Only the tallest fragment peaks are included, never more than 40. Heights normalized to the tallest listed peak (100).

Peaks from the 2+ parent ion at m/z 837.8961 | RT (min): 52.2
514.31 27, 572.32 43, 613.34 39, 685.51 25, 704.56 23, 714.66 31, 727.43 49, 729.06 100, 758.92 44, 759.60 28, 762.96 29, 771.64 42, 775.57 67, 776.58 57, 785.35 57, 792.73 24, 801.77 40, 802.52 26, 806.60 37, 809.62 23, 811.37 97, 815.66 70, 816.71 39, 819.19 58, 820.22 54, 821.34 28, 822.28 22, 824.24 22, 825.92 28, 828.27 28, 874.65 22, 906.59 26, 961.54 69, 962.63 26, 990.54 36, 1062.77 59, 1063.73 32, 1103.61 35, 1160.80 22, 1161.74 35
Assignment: (cam)-TPEEVTEFLSEHIS
Match confidence: probable
Alternatives: none in contention
Mods: carbamidomethylation on the N-terminus; Calculated mass: 1673.7784 Da; Intensity explained: 35%; Bonds covered: 7 of 13; Source protein: Thioredoxin-like protein YdbP (ydbP, P96611); Protein's organism: Bacillus subtilis
Fragment matches: 514.31 is b4, 572.32 is y5, 613.34 is b5, 685.51 is y6, 729.06 is b12²⁺, 758.92 is y13²⁺, 961.54 is y8, 962.63 is y8 iso1, 990.54 is b8, 1062.77 is y9, 1063.73 is y9 iso1, 1103.61 is b9, 1161.74 is y10

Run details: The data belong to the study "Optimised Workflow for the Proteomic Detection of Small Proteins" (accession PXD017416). The sample was sourced from Bacillus subtilis subsp. subtilis str. 168. Protease used: trypsin. Fragmented using CID. MS2 resolution: low (0.5 m/z tolerance).